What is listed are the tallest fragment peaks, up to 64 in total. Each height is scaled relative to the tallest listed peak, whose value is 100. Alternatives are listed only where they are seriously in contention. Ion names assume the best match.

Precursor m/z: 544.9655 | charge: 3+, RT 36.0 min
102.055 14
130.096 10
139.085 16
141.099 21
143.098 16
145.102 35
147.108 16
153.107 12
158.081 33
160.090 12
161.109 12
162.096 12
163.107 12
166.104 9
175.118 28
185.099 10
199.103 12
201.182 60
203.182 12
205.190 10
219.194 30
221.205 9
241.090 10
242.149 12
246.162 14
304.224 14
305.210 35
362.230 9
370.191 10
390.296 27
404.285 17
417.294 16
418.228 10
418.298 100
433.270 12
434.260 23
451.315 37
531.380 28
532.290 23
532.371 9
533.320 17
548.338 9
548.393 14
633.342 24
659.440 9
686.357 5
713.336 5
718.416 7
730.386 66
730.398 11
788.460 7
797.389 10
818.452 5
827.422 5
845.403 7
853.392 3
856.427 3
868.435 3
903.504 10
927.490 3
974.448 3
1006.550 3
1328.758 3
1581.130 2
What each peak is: 175.118 [y1 +R], 532.290 [y5], 633.342 [y6 +T], 730.386 [y7 +P], 845.403 [y8 +D], 974.448 [y9 +E], 418.298 [b1 +(itraq8)-I], 531.380 [b2 +L], 659.440 [b3 +Q], 903.504 [b5 +ED], 390.296 [a1], 102.055 [immonium E], 305.210 [tag ion]
Ranked matches:
1. (itraq8)-ILQEDPTNTAAR	confident, 99%
Modifications: an iTRAQ 8-plex tag on the N-terminus
Precursor error: -2.4 ppm
Matched intensity: 36%
Cleavages seen: 8 of 11
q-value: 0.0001
Source protein: ER membrane protein complex subunit 2 (EMC2, Q15006)
Protein positions: 113-124
Protein's organism: Homo sapiens

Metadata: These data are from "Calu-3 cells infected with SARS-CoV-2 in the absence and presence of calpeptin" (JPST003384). This sample is of Homo sapiens origin. Experimental condition: strain: Calu-3; material: cells. Enzymatic digestion was performed using trypsin. Spectra were acquired on TripleTOF 5600.